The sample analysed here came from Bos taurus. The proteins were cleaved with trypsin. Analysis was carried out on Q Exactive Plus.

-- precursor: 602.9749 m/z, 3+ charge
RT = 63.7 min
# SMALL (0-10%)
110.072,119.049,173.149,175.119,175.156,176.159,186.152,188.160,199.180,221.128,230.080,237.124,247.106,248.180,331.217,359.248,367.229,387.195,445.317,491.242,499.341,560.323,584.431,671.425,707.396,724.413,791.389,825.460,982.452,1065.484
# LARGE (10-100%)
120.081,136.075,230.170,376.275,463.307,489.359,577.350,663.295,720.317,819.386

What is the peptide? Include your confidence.
#1 [TMT6plex]-TC[Carbamidomethyl]GDGVYTFNSK[TMT6plex] [0.99]

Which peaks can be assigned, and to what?
- 376.28: y_1
- 463.31: y_2
- 577.35: y_3
- 724.41: y_4
- 825.46: y_5
- 331.22: b_1
- 491.24: b_2
- 663.30: b_4
- 720.32: b_5
- 819.39: b_6
- 982.45: b_7
- 359.25: y_1-17
- 560.32: y_3-17
- 707.40: y_4-17
- 1065.48: b_8-18
- 791.39: a_6
- 120.08: Imm-F
- 136.08: Imm-Y
- 230.17: tag ion

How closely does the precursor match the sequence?
The error is +0.3 ppm, given a calculated m/z of 602.9747.

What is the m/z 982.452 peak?
For m/z 982.452, the assignment is b_7: the first 7 residues (TCGDGVY), charge 1+.